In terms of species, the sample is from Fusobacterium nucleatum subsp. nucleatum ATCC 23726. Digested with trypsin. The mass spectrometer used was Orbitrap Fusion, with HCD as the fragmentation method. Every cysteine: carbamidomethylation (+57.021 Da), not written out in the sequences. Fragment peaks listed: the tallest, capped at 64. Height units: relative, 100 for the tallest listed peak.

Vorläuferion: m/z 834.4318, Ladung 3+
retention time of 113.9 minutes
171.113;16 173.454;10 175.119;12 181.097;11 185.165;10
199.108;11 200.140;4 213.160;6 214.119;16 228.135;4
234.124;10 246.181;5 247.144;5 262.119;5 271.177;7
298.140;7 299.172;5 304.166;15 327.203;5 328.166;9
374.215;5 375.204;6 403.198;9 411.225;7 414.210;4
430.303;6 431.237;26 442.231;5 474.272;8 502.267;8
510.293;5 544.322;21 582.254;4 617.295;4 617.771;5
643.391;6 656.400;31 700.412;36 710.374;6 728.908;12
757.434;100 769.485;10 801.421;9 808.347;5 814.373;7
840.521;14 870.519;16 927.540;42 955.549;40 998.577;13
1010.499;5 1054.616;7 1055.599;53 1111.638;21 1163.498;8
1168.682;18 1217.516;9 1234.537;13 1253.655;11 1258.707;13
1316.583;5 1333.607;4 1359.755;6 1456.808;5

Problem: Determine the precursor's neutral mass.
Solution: Taking the proton mass 1.00728 off the m/z and then multiplying by 3 gives 2500.274 Da.

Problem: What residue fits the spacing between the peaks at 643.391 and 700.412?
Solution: The distance between the peaks is 57.021, which fits the residue mass of glycine (G), 57.021.

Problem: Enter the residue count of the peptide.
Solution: It has 26 residues.

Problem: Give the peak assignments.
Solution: 175.12 (y1+), 374.22 (y3+), 431.24 (y4+), 544.32 (y5+), 643.39 (y6+), 700.41 (y7+), 757.43 (y8+), 870.52 (y9+), 927.54 (y10+), 998.58 (y11+), 1055.60 (y12+), 1168.68 (y13+), 214.12 (b2+), 327.20 (b3+), 442.23 (b4+), 814.37 (b8+), 1163.50 (b11+), 1234.54 (b12+), 1333.61 (b13+), 414.21 (y4-NH3+), 1217.52 (b12-NH3+), 1316.58 (b13-NH3+), 171.11 (int(AV)), 200.14 (int(NL-CO)), 228.14 (int(NL)), 299.17 (int(LGAG))

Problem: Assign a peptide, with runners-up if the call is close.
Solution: {"VNLDSNNGFSDAVLGAGIGGVLGAQR": "high, 99%"}
Probable second peptide in the scan: VLPTFGVDALPEALVK, charge 2, m/z 834.98; its peaks: 213.16 (b2+), 246.18 (y2+), 430.30 (y4+), 656.40 (y6+), 769.49 (y7+), 840.52 (y8+), 955.55 (y9+), 1054.62 (y10+), 1111.64 (y11+), 1258.71 (y12+), 1359.76 (y13+), 1456.81 (y14+)